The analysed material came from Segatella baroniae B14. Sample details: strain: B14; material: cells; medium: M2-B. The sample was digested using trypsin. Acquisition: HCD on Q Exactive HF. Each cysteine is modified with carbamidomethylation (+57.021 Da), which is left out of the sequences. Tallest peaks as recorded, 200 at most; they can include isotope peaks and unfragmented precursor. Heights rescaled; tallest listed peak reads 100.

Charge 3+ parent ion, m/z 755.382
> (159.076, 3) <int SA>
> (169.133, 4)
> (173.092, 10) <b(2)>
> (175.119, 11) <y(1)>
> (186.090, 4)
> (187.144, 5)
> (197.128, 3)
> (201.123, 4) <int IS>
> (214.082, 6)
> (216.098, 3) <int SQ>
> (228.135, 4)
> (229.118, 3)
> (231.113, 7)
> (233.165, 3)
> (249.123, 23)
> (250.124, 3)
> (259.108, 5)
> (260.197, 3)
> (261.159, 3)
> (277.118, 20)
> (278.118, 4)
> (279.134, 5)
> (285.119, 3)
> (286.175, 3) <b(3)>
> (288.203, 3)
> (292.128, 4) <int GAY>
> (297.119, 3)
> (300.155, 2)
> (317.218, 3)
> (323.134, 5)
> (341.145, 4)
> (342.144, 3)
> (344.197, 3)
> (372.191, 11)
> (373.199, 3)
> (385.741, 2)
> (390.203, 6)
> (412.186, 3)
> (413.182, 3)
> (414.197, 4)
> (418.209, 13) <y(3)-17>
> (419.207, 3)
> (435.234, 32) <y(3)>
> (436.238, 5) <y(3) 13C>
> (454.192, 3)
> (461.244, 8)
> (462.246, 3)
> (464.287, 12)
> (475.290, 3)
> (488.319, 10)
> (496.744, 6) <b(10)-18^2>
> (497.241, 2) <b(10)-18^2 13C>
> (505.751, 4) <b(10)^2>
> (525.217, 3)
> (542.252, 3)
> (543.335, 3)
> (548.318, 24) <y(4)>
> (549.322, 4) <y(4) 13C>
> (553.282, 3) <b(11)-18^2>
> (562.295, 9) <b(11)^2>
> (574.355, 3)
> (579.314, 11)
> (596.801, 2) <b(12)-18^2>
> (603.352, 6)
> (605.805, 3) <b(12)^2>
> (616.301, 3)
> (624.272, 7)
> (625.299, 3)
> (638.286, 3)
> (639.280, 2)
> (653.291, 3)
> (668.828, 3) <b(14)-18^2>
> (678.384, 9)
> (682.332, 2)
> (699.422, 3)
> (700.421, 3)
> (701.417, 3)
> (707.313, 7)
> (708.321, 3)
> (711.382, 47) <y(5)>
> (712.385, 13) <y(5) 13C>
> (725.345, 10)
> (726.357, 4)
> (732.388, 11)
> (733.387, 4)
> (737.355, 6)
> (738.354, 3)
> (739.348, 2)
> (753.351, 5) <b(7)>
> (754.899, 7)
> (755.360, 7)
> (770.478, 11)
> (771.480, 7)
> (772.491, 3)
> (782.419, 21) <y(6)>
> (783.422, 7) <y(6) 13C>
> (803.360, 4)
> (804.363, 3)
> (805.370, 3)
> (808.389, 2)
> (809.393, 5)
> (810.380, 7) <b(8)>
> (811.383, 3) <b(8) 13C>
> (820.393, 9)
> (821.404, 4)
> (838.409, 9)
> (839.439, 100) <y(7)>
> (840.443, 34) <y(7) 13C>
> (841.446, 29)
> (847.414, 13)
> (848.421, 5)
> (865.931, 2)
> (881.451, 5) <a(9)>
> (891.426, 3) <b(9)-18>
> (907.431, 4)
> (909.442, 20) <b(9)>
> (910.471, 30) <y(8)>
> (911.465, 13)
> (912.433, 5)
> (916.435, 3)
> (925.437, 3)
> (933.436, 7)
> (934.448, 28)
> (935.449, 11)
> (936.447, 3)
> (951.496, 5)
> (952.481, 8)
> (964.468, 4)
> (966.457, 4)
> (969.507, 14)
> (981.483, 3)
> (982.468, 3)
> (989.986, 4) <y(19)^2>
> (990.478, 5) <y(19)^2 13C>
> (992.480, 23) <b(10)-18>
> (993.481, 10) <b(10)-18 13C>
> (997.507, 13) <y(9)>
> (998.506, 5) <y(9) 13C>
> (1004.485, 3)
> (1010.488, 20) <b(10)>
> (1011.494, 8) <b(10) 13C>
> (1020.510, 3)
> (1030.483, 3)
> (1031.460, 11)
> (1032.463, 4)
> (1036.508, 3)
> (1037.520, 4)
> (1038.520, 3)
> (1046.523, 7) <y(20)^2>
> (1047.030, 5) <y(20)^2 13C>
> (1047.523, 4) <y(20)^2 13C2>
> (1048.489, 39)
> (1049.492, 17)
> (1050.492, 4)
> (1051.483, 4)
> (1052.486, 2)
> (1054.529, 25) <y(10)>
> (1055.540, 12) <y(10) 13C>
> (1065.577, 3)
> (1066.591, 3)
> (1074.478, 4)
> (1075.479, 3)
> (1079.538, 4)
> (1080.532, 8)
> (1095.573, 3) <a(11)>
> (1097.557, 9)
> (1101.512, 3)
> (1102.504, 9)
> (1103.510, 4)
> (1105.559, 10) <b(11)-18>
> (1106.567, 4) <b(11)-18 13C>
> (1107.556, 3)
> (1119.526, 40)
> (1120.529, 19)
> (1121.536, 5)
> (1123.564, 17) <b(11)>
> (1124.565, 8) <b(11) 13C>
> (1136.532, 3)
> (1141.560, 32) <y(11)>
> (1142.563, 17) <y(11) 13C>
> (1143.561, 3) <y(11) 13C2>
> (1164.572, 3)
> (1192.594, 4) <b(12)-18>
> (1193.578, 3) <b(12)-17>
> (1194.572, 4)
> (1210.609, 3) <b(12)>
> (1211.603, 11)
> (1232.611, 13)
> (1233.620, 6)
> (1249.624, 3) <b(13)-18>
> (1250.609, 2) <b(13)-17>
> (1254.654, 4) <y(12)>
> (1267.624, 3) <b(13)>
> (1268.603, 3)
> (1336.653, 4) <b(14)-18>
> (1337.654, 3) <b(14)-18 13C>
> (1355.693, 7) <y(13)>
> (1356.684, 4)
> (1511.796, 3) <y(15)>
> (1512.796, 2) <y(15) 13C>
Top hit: TAISQDHGVTISGSAGAYLPYR
ID confidence: very strong, 99%
Modified residues: none
Formula: C99H154N28O33
Monoisotopic mass: 2263.1233 Da
Species: Segatella baroniae
Probably co-isolated: ADLNQQYVDFGIK, 2+, precursor 755.88. Ions: y(2) 260.20, b(3) 300.16, y(3) 317.22, b(4) 414.20, y(4) 464.29, b(5) 542.25, y(5) 579.31, y(6) 678.38, y(7) 841.45, y(8) 969.51, y(9) 1097.56, y(10) 1211.60